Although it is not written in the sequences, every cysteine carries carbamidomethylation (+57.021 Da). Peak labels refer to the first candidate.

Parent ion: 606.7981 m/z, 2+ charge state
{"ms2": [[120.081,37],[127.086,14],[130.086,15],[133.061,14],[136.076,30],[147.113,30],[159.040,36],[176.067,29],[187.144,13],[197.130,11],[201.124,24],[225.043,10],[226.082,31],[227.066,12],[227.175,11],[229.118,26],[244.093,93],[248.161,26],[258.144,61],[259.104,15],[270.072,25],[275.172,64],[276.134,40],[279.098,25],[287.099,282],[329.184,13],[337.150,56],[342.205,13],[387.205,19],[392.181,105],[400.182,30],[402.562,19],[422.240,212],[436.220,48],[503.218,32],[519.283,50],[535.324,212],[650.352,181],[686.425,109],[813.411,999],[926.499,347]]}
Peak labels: {"147.113": "y1 +K", "275.172": "y2 +Q", "422.240": "y3 +F", "535.324": "y4 +I", "650.352": "y5 +D", "813.411": "y6 +Y", "926.499": "y7 +I", "159.040": "b1 +(carb)-D", "287.099": "b2 +Q", "400.182": "b3 +I", "130.086": "y1-NH3", "258.144": "y2-NH3", "270.072": "b2-NH3", "259.104": "a2", "201.124": "int(DI-CO)", "229.118": "int(DI)", "276.134": "int(FQ)", "279.098": "int(YD)", "392.181": "int(IYD)", "120.081": "immonium F", "136.076": "immonium Y"}
Sequences that fit:
1. (carb)-DQIYDIFQK (prob. 85%)
Mods: carbamylation on the N-terminus
Formula: C55H81N13O18
Calculated monoisotopic mass: 1211.5823 Da
Share of listed intensity explained: 82%
Protein: Eukaryotic initiation factor 4A-I (EIF4A1, P60842)
Residues: 194-202
Organism: Homo sapiens
Precursor neutral mass: 1211.582 Da
Residues whose order the peaks leave open: none

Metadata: Source organism: Homo sapiens. Recorded for this sample: clinical group: ovarian cancer metastasis; extract: ECM enrichment, urea solubilization, trypsin digest. Enzymatic digestion was performed using trypsin. The instrument was Q Exactive.